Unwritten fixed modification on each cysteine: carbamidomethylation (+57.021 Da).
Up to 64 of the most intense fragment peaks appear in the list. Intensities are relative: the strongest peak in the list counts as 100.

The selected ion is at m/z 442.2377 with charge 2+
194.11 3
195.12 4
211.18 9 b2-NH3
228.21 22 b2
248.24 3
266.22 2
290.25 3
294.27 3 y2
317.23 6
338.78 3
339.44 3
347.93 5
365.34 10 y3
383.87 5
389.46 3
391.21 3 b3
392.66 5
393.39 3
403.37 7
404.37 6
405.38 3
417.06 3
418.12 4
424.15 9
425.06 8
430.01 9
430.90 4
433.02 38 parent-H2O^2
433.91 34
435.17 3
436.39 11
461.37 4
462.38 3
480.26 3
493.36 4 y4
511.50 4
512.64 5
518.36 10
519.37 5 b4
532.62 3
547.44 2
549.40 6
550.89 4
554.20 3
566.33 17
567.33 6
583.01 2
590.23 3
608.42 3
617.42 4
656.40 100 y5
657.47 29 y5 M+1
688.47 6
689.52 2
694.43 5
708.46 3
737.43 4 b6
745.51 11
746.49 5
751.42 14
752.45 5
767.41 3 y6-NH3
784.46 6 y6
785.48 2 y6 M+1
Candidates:
  VQYQAFK: very high
Mods: none
Formula: C42H62N10O11
Precursor error: +1.0 ppm
Bond coverage: 6 of 6
Measured neutral mass: 882.461 Da

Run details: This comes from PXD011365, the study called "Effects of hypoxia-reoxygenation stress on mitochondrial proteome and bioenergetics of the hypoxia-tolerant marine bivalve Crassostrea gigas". Sample origin: Magallana gigas. The sample: material: gill mitochondria; extract: phosphoprotein-enriched mitochondrial proteins. enzyme=trypsin. Fragments were measured at unit resolution, so match them within 0.5 m/z.